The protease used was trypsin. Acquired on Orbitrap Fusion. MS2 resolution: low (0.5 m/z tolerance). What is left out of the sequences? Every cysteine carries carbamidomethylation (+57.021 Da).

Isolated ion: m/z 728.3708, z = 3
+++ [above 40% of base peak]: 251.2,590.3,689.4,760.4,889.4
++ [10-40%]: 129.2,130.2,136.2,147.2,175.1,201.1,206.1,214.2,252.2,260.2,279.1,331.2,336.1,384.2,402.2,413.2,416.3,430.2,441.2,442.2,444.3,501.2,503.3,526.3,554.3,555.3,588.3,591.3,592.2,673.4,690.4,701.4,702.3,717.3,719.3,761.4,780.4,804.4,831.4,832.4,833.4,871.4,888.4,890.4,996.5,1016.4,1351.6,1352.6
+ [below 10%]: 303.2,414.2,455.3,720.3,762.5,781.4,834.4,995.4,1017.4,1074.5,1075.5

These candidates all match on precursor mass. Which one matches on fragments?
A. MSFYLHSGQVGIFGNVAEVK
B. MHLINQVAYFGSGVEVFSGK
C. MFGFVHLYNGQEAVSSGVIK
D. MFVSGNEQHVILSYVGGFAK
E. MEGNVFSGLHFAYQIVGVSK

Option C.

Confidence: secure
Peak identities:
147.2  y1
260.2  y2
416.3  y4
503.3  y5
590.3  y6
689.4  y7
760.4  y8
889.4  y9
1074.5  y11
1351.6  y13
279.1  b2
336.1  b3
719.3  b6
832.4  b7
995.4  b8
871.4  y9-H2O
701.4  b6-H2O
251.2  a2
554.3  a5
804.4  a7
136.2  Y immonium
591.3  y6 isotope
690.4  y7 isotope
720.3  b6 isotope
761.4  y8 isotope
833.4  b7 isotope
890.4  y9 isotope